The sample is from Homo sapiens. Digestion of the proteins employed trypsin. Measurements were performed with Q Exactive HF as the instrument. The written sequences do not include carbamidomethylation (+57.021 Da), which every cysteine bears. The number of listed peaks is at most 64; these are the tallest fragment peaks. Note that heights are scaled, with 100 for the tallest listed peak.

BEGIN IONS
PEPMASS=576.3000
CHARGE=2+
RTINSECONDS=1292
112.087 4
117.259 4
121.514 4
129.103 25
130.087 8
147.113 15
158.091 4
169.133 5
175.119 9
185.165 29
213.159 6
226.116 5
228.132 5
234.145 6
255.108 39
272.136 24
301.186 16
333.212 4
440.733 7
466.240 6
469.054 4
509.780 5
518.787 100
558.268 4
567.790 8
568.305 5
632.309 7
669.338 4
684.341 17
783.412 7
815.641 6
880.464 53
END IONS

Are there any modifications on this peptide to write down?
Negative.

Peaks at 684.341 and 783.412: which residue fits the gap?
The separation is 99.071, consistent with valine (V) at residue mass 99.068.

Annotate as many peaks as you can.
518.787 y11++; 880.464 y10+; 255.108 b2-NH3+; 272.136 b2+; 684.341 y8+; 175.119 y1+; 567.790 precursor-NH3++; 440.733 y10++; 783.412 y9+; 466.240 y5-NH3+; 509.780 y11-H2O++; 669.338 b7+; 112.087 imm. R-NH3; 158.091 y1-NH3+

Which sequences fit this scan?
DRPVGGSPGGPR (prob. 99%)